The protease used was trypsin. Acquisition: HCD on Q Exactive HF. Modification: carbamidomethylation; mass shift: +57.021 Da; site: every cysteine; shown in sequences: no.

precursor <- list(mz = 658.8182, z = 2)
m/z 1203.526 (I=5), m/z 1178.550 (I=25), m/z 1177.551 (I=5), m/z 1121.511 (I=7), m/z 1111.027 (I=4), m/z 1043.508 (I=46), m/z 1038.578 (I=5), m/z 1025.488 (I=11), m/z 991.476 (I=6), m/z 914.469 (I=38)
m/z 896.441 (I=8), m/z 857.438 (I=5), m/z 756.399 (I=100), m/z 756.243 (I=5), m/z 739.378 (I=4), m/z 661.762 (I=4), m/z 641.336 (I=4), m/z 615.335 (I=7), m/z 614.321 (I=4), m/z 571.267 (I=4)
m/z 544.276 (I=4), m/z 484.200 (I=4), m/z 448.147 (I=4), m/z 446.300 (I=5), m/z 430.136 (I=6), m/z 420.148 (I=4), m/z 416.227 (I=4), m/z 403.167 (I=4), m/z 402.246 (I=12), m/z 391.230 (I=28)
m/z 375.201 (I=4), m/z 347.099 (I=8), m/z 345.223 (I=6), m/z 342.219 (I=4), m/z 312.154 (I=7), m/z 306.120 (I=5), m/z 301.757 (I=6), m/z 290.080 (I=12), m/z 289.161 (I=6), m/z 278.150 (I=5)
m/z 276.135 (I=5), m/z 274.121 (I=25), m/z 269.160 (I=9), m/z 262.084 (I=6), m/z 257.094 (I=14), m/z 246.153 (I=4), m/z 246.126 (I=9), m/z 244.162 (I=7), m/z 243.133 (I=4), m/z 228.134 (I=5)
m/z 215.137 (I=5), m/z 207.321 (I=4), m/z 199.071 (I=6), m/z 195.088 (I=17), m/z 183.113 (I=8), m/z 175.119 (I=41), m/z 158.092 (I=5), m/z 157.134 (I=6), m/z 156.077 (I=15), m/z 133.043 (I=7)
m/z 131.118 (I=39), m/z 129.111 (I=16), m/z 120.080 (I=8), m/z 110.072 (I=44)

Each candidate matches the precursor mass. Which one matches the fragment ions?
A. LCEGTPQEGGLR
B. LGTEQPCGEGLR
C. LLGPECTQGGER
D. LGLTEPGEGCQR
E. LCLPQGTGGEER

A, LCEGTPQEGGLR. Count of matched b and y ions: 10 for A, 3 for B, 2 for C, 2 for D and 4 for E.

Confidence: near certain, 99%
Interpreted peaks:
imm C(cam)	133.043
y1-NH3	158.092
y1	175.119
GGL internal	228.134
a2	246.126
CE-CO internal	262.084
b2	274.121
CE internal	290.080
y3	345.223
CEG internal	347.099
y4	402.246
b3	403.167
CEGT internal	448.147
y6-H2O	641.336
y7-NH3	739.378
y7	756.399
y8	857.438
y9	914.469
y10-H2O	1025.488
y10	1043.508
y11	1203.526